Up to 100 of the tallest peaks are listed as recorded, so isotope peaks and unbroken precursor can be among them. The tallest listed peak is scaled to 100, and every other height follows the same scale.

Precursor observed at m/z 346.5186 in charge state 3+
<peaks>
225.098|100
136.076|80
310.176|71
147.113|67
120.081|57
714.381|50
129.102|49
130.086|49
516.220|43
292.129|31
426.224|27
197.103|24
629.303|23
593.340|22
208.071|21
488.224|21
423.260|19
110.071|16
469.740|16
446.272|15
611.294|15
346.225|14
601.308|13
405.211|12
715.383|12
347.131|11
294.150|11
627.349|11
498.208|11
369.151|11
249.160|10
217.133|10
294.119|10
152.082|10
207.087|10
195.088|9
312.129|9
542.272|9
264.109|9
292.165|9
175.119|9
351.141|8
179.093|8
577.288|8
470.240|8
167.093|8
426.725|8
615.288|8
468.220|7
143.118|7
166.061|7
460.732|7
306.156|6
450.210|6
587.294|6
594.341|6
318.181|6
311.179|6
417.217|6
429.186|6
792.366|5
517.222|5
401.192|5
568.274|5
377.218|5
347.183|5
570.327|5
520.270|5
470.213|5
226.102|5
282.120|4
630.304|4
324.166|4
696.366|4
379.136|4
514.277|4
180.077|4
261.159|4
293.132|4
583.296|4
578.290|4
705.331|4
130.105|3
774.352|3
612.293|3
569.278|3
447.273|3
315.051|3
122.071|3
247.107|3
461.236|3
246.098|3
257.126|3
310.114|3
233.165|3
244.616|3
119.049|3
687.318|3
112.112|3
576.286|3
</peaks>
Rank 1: VSHSGFLYK 0.99
Modified residues: none
Molecular formula: C49H72N12O13
Monoisotopic mass: 1036.5342 Da
Explained intensity: 66%
Source protein: Arf-GAP with Rho-GAP domain, ANK repeat and PH domain-containing protein 1 (ARAP1, Q96P48)
Taxon: Homo sapiens
Annotation: imm H at 110.071, imm F at 120.081, y1-H2O at 129.102, y1-NH3 at 130.086, y1-H2O M+1 at 130.105, imm Y at 136.076, y1 at 147.113, internal SH-CO at 197.103, internal SH-H2O at 207.087, internal SH at 225.098, internal SH M+1 at 226.102, internal FL-CO at 233.165, internal FL at 261.159, internal HSG-H2O at 264.109, internal HSG at 282.120, internal SGF at 292.129, y2-H2O at 292.165, internal SGF M+1 at 293.132, internal SHS-H2O at 294.119, b3-H2O at 306.156, y2 at 310.176, y2 M+1 at 311.179, internal SHS at 312.129, internal GFL at 318.181, b3 at 324.166, internal SHSG at 369.151, internal SGFL at 405.211, y7-H2O 2+ at 417.217, y3 at 423.260, y7 2+ at 426.224, y7 2+ M+1 at 426.725, internal HSGF at 429.186, b5-H2O at 450.210, y8-H2O 2+ at 460.732, y8-H2O 2+ M+1 at 461.236, b5 at 468.220, y8 2+ at 469.740, y8 2+ M+1 at 470.240, y4 at 570.327, a6 at 587.294, b6 at 615.288, y5 at 627.349, y6-H2O at 696.366, y6 at 714.381, y6 M+1 at 715.383

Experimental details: Source species: Homo sapiens. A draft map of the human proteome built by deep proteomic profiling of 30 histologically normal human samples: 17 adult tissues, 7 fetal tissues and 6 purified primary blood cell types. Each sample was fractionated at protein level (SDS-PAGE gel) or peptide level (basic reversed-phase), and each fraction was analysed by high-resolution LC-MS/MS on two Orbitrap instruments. The sample: clinical group: histologically normal; time: adult; material: B cells; extract: basic reversed-phase peptide fractionation; method: basic reversed-phase fractionation, LTQ Orbitrap Elite; fraction: 12. The data were collected using HCD fragmentation.